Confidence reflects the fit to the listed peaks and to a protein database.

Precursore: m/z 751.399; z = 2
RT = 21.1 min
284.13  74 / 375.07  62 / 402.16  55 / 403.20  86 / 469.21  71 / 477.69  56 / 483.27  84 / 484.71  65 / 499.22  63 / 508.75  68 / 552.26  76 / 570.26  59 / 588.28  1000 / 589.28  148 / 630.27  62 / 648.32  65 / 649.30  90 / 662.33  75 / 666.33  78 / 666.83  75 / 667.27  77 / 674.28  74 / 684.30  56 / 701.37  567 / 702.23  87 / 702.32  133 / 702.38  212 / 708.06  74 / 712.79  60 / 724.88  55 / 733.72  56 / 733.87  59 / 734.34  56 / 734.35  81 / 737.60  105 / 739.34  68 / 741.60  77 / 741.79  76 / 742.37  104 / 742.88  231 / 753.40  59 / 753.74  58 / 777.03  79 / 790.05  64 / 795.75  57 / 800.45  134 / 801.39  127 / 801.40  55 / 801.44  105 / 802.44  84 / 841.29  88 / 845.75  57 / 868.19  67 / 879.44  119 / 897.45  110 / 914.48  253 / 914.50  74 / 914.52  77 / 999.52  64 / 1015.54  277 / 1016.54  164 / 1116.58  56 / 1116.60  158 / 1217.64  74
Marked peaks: 403.20: y3 | 701.37: y6 | 800.45: y7 | 1015.54: y9 | 1116.60: y10 | 1217.64: y11 | 666.33: y12(2+) | 801.44: b8 | 469.21: b5-18 | 588.28: y5 or b6 | 897.45: b9-17 or y8-17 | 914.48: y8 or b9 | 742.37: prec-18(2+) | 1016.54: y9 M+1
Likeliest peptide: VANTTTNVIGQEVR (99%)
Mods: none | Theoretical neutral mass: 1500.7896 Da | Cleavages seen: 7 of 13 | Protein match: Cytoskeletal protein (Q39721) | Order taken from the database: V1-A2, T6-N7, I9-Q11, E12-R14

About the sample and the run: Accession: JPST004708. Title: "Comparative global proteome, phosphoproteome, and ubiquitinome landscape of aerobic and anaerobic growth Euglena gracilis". Species of origin: Euglena gracilis. Euglena gracilis cells were grown aerobically in nitrogen-free medium and then shifted to sealed, dark, non-shaken anaerobic incubation for 2 days, to study metabolic adaptation to anoxia. Global proteome, phosphoproteome and ubiquitome were profiled with three biological replicates per condition; these runs are the ubiquitinome (K-GG enriched) set. Experimental condition: strain: NIES-48; material: cells; treatment: anaerobic (sealed, dark, no shaking, 2 days); medium: nitrogen-free modified Cramer-Myers medium pH 3.5; extract: K-epsilon-GG ubiquitin remnant peptide enrichment; method: timsTOF HT, 60 min gradient, DDA. Digest: trypsin. Low-resolution MS/MS; allow 0.5 m/z on fragment masses.